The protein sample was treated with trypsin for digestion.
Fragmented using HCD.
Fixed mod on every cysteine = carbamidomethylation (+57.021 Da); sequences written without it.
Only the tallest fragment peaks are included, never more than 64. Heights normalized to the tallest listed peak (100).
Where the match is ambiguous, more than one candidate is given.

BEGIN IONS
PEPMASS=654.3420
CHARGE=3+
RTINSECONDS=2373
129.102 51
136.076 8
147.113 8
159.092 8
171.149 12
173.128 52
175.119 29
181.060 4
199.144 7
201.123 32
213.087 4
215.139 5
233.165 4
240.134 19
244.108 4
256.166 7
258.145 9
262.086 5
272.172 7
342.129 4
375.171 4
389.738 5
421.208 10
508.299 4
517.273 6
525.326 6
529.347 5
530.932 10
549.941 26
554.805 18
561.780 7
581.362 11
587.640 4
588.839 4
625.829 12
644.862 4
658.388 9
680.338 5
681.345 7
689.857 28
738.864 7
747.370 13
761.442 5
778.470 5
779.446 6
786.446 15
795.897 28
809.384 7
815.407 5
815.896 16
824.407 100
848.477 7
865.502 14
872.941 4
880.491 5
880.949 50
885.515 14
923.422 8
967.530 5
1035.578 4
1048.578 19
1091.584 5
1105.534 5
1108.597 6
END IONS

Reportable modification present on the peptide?
No reportable modification.

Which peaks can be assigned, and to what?
175.119 → y1
561.780 → y8(2+)
625.829 → y9(2+)
689.857 → y10(2+)
747.370 → y11(2+)
795.897 → y12(2+)
824.407 → y13(2+)
549.941 → y13(3+)
880.949 → y14(2+)
587.640 → y14(3+)
201.123 → b2
1105.534 → y8-NH3
681.345 → y10-NH3(2+)
738.864 → y11-NH3(2+)
815.407 → y13-H2O(2+)
815.896 → y13-NH3(2+)
173.128 → a2
213.087 → int PD
240.134 → int KE-H2O
258.145 → int KE
421.208 → int KEY
136.076 → Y immonium

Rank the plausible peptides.
SLIGPDQKEYQRELER
Estimated probability: 0.99